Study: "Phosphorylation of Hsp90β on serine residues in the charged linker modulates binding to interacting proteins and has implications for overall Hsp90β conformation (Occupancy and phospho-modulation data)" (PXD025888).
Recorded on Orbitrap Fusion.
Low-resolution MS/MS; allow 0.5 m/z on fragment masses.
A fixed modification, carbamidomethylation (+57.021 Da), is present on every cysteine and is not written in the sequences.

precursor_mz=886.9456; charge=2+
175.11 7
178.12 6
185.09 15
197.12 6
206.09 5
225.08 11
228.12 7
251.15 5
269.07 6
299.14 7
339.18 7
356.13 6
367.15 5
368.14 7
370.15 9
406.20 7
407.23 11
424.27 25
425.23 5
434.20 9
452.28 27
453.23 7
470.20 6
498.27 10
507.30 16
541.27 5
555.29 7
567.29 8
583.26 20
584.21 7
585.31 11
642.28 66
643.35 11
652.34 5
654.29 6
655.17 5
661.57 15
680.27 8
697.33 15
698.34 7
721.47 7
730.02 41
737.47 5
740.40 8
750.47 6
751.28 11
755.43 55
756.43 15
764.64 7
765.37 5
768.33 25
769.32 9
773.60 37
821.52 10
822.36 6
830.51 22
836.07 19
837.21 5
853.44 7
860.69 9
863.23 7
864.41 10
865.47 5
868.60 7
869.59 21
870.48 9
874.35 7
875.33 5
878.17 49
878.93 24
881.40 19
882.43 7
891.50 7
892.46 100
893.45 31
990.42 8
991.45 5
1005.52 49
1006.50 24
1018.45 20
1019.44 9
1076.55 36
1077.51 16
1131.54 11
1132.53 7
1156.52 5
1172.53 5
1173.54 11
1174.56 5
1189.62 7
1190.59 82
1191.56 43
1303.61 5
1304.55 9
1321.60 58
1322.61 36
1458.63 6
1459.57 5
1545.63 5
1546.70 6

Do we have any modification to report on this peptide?
Affirmative: a heavy SILAC label on R16.

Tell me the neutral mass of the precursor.
Result 1771.877 Da; calc: (m/z − 1.00728) × 2.

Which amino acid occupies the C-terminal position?
Arginine, written R.

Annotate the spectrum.
185.09 is y1 | 228.12 is b2 | 299.14 is y2 | 370.15 is y3 | 424.27 is a4 | 434.20 is b4-H2O | 452.28 is b4 | 453.23 is b4 13C | 498.27 is y4 | 555.29 is a5 | 567.29 is y5-H2O | 583.26 is b5 | 584.21 is b5 13C | 585.31 is y5 | 642.28 is y6 | 643.35 is y6 13C | 661.57 is y12^2+ | 680.27 is b6-NH3 | 697.33 is b6 | 698.34 is b6 13C | 730.02 is y13^2+ | 737.47 is y7-H2O | 740.40 is a7 | 751.28 is b7-NH3 | 755.43 is y7 | 756.43 is y7 13C | 768.33 is b7 | 769.32 is b7 13C | 773.60 is y14^2+ | 821.52 is y15-H2O^2+ | 830.51 is y15^2+ | 853.44 is a8 | 864.41 is b8-NH3 | 865.47 is b8-NH3 13C | 874.35 is y8-H2O | 878.17 is prec-H2O^2+ | 881.40 is b8 | 882.43 is b8 13C | 892.46 is y8 | 893.45 is y8 13C | 990.42 is a9 | 1005.52 is y9 | 1006.50 is y9 13C | 1018.45 is b9 | 1019.44 is b9 13C | 1076.55 is y10 | 1077.51 is y10 13C | 1131.54 is b10 | 1132.53 is b10 13C | 1172.53 is y11-H2O | 1173.54 is y11-NH3 | 1174.56 is y11-NH3 13C | 1190.59 is y11 | 1191.56 is y11 13C | 1303.61 is y12-H2O | 1304.55 is y12-NH3 | 1321.60 is y12 | 1322.61 is y12 13C | 1458.63 is y13 | 1459.57 is y13 13C

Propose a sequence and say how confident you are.
LNSHMNALHLGSQANR[+10.0083] (confidence 99%)